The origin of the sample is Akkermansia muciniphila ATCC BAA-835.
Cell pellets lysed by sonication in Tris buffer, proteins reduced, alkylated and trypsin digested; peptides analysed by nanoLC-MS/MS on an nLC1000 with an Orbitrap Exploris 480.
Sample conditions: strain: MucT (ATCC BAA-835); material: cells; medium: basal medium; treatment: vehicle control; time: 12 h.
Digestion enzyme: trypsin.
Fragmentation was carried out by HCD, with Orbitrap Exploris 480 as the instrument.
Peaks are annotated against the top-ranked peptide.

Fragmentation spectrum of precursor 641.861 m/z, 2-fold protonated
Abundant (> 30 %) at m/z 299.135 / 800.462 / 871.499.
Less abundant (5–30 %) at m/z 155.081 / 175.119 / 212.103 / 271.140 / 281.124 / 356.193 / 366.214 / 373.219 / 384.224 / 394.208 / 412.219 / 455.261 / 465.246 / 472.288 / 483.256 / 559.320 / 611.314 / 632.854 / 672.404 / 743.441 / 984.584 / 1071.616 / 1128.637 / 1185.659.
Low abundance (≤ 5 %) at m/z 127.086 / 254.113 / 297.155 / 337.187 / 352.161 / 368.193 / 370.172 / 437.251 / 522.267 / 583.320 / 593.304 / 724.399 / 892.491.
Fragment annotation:
y1+ +R: 175.119
y3+ +PT: 373.219
y4+ +V: 472.288
y5+ +S: 559.320
y6+ +I: 672.404
y7+ +A: 743.441
y8+ +G: 800.462
y9+ +A: 871.499
y10+ +I: 984.584
y11+ +S: 1071.616
y12+ +G: 1128.637
y13+ +G: 1185.659
b2+ +PG: 155.081
b3+ +G: 212.103
b4+ +S: 299.135
b5+ +I: 412.219
b6+ +A: 483.256
b8+ +GA: 611.314
b9+ +I: 724.399
y3-NH3+: 356.193
y4-NH3+: 455.261
b4-H2O+: 281.124
b5-H2O+: 394.208
b6-H2O+: 465.246
b7-H2O+: 522.267
b8-H2O+: 593.304
b11-H2O+: 892.491
a2+: 127.086
a4+: 271.140
a5+: 384.224
a8+: 583.320
precursor-H2O++: 632.854
Ranked matches:
  PGGSIAGAISVPTR, probability 99%
Modified residues: none
Theoretical neutral mass: 1281.7041 Da
Bonds covered: 12 of 13
Source protein: Peptidase M42 family protein (Amuc_0867, B2UQG5)
Position in protein: 302-315
Protein's organism: Akkermansia muciniphila
Precursor neutral mass: 1281.707 Da
Specificity: one end was not made by the enzyme